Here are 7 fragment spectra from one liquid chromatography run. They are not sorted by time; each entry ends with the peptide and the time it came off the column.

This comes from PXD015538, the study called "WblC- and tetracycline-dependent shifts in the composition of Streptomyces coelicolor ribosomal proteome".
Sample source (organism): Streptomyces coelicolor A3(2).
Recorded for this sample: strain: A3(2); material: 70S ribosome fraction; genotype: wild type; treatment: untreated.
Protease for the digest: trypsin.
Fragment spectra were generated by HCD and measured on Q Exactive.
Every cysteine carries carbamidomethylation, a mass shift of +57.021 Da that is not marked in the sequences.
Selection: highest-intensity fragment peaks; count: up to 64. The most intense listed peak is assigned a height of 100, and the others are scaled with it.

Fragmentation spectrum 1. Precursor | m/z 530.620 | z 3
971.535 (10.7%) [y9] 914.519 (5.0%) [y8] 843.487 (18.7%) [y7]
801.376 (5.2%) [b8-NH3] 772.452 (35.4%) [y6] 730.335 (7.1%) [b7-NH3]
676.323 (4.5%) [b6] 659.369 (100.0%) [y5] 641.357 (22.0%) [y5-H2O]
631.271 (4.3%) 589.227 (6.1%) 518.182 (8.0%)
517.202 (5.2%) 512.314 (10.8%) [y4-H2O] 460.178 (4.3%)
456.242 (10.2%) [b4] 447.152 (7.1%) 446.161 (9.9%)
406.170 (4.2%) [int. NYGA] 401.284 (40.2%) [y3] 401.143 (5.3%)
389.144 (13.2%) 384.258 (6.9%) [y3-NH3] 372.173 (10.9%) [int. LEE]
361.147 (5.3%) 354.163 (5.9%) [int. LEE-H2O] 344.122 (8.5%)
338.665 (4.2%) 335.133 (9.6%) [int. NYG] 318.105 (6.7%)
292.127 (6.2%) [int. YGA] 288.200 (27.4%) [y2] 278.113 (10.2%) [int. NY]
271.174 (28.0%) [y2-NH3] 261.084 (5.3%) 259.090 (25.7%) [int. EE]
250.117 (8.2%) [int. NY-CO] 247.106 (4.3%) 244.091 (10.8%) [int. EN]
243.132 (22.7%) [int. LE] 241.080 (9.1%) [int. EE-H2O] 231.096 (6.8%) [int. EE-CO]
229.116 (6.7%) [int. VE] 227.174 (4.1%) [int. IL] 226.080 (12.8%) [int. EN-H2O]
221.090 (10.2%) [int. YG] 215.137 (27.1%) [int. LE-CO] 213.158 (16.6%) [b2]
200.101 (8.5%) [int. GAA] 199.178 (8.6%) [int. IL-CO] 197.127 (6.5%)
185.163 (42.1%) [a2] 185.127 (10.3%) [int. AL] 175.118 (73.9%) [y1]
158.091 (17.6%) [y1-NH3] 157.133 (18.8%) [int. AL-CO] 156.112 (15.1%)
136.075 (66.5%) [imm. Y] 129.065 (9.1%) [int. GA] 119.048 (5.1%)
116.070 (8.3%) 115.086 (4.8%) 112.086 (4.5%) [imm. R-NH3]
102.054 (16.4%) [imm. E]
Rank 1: LVENYGAALEEILR - 0.99
RT (min): 93.8

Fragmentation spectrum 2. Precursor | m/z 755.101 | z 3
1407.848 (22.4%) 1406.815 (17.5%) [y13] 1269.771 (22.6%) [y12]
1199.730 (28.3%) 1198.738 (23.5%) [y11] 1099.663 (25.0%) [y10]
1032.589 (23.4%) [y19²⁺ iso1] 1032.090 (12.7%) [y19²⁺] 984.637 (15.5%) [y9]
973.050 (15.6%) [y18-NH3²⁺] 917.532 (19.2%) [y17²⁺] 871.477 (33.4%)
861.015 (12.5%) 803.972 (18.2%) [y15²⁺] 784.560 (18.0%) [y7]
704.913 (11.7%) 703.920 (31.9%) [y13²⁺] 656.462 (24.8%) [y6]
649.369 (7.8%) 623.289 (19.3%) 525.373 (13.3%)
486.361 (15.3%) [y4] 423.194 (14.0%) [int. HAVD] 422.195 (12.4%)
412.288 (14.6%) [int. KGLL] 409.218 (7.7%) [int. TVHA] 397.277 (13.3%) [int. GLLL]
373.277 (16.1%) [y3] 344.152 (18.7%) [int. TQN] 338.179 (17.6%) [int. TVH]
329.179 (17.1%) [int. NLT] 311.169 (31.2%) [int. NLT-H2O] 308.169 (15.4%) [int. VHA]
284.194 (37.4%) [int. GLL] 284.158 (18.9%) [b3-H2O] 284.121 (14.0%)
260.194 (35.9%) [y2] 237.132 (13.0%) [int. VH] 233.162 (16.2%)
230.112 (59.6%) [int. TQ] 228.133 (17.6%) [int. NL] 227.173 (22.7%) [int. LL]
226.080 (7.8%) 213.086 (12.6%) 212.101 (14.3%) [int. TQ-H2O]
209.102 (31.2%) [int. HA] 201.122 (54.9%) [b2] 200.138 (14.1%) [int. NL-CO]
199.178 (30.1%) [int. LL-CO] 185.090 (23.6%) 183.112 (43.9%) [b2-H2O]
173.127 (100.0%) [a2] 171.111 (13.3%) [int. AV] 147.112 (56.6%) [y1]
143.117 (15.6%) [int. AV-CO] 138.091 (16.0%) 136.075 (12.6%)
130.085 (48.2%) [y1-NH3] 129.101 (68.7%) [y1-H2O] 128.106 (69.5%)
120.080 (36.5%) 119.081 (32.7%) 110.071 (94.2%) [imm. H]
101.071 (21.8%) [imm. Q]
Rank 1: VTTQNLTVHAVDAEKGLLLIK - 0.99
RT (min): 71.7

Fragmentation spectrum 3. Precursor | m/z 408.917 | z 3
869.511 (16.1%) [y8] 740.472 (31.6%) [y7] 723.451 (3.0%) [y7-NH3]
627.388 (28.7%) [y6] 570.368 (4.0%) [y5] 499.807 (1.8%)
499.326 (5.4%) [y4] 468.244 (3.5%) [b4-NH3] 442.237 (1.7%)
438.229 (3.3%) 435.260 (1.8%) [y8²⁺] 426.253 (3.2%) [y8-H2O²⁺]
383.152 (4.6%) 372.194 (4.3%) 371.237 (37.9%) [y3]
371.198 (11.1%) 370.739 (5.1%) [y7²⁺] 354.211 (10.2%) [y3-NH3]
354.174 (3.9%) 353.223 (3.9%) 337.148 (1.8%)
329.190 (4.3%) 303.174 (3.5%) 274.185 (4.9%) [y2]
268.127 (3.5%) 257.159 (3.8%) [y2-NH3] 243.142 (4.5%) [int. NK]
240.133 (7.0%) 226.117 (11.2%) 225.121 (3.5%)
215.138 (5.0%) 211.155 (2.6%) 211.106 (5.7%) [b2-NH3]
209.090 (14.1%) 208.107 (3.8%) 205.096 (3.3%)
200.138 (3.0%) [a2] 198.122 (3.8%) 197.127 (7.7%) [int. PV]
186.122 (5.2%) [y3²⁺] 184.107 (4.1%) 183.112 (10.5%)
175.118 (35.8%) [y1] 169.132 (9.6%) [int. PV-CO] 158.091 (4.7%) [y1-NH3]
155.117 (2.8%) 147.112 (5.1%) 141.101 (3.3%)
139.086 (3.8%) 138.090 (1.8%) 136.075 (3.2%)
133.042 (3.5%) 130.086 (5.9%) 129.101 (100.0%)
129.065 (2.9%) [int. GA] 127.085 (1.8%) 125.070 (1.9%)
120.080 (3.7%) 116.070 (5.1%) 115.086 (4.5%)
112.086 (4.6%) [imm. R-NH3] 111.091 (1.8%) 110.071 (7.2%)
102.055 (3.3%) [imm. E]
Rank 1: LNKELGAKPVR - 0.99
RT (min): 9.6

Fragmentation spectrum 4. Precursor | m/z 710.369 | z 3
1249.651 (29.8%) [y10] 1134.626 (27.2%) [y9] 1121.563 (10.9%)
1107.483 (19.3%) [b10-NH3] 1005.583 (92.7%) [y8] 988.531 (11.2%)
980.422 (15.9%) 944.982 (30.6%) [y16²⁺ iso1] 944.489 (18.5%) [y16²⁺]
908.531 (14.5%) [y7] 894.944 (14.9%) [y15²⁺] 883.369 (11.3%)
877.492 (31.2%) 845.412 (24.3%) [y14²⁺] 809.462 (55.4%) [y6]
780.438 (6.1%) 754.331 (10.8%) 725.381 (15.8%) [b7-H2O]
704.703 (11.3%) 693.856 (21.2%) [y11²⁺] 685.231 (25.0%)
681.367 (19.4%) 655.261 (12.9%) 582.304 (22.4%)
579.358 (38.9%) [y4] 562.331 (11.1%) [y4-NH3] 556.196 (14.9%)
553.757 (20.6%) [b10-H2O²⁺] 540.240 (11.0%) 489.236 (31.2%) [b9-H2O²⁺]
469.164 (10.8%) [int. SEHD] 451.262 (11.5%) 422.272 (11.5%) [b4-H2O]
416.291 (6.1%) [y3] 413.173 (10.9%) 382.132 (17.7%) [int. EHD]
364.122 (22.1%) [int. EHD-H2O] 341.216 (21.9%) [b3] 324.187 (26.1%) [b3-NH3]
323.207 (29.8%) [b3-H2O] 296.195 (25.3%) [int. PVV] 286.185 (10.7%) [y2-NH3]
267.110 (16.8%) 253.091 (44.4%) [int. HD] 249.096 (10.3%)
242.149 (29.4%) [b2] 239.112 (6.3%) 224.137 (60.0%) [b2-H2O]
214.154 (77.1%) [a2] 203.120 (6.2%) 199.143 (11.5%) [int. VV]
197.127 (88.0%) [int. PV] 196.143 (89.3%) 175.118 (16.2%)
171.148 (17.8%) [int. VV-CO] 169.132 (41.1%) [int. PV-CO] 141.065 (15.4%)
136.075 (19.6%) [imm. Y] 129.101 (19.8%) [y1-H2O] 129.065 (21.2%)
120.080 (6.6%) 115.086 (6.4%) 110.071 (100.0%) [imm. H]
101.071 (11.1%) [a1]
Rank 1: QLVVSSEHDEPVVMYLRK - 0.99
RT (min): 53.9

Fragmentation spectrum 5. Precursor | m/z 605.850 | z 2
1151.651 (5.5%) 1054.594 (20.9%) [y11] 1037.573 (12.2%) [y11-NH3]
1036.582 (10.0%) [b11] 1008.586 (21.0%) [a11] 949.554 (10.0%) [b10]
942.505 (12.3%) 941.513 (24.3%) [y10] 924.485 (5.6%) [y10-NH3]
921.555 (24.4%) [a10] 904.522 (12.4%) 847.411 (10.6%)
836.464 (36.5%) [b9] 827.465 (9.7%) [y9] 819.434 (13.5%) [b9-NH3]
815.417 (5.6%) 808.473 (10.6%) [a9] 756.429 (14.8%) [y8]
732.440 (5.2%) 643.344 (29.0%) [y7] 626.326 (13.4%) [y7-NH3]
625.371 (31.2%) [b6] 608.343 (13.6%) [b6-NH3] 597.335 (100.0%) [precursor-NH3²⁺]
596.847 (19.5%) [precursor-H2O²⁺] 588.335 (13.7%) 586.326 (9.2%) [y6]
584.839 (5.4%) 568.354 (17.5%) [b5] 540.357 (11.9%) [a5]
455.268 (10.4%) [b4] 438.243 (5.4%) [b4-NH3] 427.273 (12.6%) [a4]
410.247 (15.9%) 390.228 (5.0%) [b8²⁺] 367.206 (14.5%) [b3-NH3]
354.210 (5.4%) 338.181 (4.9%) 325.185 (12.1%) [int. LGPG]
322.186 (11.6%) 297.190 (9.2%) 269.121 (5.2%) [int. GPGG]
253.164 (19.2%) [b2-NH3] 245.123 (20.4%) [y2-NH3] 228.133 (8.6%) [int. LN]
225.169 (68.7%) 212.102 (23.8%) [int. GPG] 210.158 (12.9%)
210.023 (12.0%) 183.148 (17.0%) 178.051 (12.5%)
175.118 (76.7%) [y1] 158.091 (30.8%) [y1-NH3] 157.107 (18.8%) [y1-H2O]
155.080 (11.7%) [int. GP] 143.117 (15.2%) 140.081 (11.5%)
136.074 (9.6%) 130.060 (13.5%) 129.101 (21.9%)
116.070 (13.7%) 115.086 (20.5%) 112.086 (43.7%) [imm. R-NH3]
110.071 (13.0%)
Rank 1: RLNALGPGGLSR - 0.99
RT (min): 27.8

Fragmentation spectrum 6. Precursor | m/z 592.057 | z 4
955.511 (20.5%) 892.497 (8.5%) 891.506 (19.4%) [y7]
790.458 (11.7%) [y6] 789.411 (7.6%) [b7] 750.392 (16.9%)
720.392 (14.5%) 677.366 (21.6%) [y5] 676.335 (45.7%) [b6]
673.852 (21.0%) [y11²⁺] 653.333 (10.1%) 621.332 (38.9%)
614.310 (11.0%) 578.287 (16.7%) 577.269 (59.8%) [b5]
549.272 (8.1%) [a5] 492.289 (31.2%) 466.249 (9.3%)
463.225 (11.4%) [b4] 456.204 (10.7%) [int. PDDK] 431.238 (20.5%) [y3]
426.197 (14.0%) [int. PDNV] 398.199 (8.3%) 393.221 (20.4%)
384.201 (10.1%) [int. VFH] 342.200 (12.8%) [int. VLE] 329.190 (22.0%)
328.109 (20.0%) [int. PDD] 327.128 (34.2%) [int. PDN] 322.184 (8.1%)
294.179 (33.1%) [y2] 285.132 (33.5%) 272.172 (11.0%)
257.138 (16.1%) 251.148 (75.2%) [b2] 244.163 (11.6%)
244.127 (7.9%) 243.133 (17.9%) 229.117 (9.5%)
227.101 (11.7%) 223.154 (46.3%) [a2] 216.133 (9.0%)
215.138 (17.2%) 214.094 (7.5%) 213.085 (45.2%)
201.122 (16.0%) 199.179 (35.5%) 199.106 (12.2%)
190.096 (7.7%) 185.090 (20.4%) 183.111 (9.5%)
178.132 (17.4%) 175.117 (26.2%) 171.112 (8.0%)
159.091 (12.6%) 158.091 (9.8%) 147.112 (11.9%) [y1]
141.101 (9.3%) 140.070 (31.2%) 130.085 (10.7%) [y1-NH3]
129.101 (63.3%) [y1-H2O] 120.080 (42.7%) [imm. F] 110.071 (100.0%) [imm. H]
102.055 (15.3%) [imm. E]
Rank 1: HLPDNVLETPDDKTIVFHFK - 0.99
RT (min): 66.1

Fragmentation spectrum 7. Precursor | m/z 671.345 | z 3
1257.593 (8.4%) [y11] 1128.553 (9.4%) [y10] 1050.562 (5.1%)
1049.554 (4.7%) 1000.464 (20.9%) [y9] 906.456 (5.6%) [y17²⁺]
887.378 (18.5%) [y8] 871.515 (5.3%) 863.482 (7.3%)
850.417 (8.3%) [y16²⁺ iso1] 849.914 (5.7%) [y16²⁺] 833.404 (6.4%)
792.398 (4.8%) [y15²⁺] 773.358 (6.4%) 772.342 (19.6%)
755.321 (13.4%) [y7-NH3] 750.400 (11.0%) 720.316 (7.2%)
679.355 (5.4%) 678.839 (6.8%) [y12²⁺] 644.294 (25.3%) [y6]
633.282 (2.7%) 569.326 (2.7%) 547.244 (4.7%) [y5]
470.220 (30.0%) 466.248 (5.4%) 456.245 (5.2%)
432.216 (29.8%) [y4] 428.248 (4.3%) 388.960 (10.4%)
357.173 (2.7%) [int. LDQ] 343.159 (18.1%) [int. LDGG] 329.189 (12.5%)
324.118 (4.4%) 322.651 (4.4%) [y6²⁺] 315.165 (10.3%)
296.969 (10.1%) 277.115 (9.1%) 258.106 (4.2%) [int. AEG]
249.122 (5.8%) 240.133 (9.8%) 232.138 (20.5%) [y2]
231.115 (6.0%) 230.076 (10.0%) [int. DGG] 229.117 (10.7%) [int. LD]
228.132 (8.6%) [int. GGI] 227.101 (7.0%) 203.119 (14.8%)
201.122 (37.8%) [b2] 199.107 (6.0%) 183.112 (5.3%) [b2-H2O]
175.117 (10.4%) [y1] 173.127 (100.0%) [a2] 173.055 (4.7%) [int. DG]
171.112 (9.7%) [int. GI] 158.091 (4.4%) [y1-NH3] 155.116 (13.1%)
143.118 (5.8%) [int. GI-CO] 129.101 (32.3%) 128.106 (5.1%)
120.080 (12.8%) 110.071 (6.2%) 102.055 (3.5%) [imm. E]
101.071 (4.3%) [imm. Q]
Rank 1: SLLDGGIVEKLDQPDAEGR - 0.99
RT (min): 66.0